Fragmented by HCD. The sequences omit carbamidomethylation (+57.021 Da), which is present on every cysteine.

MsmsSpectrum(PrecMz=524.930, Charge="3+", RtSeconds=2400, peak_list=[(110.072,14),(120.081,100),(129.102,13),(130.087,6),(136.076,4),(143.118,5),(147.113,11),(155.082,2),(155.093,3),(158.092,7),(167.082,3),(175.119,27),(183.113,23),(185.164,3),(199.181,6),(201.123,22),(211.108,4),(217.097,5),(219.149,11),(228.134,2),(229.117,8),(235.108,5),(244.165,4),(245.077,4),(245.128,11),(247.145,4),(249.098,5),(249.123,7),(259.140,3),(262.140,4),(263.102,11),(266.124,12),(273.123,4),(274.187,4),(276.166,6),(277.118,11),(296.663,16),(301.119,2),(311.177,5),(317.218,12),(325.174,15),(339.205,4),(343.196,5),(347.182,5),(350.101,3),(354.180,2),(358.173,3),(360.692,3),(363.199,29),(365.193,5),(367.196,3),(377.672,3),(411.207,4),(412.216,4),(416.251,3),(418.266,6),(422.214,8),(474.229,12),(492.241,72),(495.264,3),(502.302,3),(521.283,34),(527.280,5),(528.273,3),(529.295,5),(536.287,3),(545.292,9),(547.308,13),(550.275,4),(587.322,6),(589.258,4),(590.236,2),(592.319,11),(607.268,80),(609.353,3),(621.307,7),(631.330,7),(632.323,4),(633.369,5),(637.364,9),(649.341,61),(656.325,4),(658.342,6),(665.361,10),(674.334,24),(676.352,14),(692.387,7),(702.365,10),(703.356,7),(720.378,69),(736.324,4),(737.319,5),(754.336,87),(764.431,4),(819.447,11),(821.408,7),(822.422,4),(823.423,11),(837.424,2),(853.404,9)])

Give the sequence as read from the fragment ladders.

The neutral mass calculated from the precursor m/z 524.930 and charge 3+ is 1571.768 Da.

The y ions, taken from the C-terminus, build up from water plus a proton (19.018):
y1 175.119: +156.101 = R
y2 276.166: +101.047 = T
y3 363.199: +87.033 = S
y4 492.241: +129.042 = E
y5 607.268: +115.027 = D
y6 754.336: +147.068 = F
y7 853.404: +99.068 = V
Subtract the last y ion from the whole peptide (MH+): 719.37 = an unresolved gap

b series, N-terminal residue first, counted from a proton (1.007):
b2 266.124: +265.117 = possibly H + Q
b3 365.193: +99.069 = V
b4 422.214: +57.021 = G
b5 521.283: +99.069 = V
b6 592.319: +71.036 = A
b7 649.341: +57.022 = G
b8 720.378: +71.037 = A
b9 819.447: +99.069 = V

Result: <gap 265.117>VGVAGAVFDESTR, incomplete where a mass is shown.

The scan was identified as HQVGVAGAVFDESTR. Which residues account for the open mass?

265.117: HQ, 265.117 by calculation
Whole peptide: calculated 1571.769 Da, measured 1571.768.

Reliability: firm, 99%
Peak labels: {"110.072": "imm H", "120.081": "imm F", "158.092": "y1-NH3", "175.119": "y1", "219.149": "int. VF-CO", "228.134": "int. QV", "235.108": "int. FD-CO", "245.077": "int. DE", "247.145": "int. VF", "249.098": "b2-NH3", "259.140": "y2-NH3", "263.102": "int. FD", "266.124": "b2", "276.166": "y2", "296.663": "b6++", "325.174": "b7++", "347.182": "b3-H2O", "360.692": "b8++", "363.199": "y3", "365.193": "b3", "377.672": "y6++", "422.214": "b4", "474.229": "y4-H2O", "492.241": "y4", "521.283": "b5", "589.258": "y5-H2O", "590.236": "y5-NH3", "592.319": "b6", "607.268": "y5", "631.330": "b7-H2O", "649.341": "b7", "692.387": "a8", "702.365": "b8-H2O", "703.356": "b8-NH3", "720.378": "b8", "736.324": "y6-H2O", "754.336": "y6", "819.447": "b9", "853.404": "y7"}